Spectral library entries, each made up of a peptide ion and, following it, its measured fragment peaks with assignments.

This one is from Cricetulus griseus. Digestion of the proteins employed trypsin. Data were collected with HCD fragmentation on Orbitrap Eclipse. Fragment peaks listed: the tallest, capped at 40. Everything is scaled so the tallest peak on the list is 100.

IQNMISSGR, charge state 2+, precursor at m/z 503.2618
120.081	2
129.102	6
131.118	15
136.076	2
147.113	2
175.119	4 "y1"
208.097	3
214.155	3 "a2"
218.096	2 "NM-CO internal"
225.124	11 "b2-NH3"
242.150	27 "b2"
243.109	4 "QN internal"
246.091	3 "NM internal"
299.062	8
319.173	5 "y3"
356.194	13 "b3"
357.124	4
359.177	2 "NMI internal"
389.252	3
406.205	29 "y4"
411.236	2
415.038	3
421.552	3
437.715	17 "y8-H2O^2"
442.213	2
446.720	3 "y8^2"
487.234	3 "b4"
494.750	2 "precursor-NH3^2"
519.290	28 "y5"
583.300	2
605.326	5
631.824	7
650.330	18 "y6"
733.353	2
734.356	2
747.347	6 "y7-NH3"
764.372	100 "y7"
875.405	14 "y8-NH3"
892.431	9 "y8"
903.400	4
Posterior probability: 0.99

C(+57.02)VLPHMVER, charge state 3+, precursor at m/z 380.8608
110.071	19 "imm(H)"
129.102	24
130.086	11
133.043	13 "a1"
136.076	10
141.103	9
147.113	20
157.134	73
169.097	13
175.119	23 "y1"
180.102	9
185.129	21
215.085	15
229.119	7
232.112	26 "a2"
235.119	14
241.658	34
246.128	21
251.103	47
260.197	9
284.125	14
288.204	9
294.182	28
316.166	9
336.169	48 "y5^2"
365.219	10
384.696	38 "y6^2"
385.257	28
403.231	15 "y3"
462.272	100
482.309	56
487.325	17
501.340	9
534.272	42 "y4"
577.299	37
593.342	9
664.379	11
671.330	19 "y5"
690.383	9
768.383	14 "y6"
Posterior probability: 0.99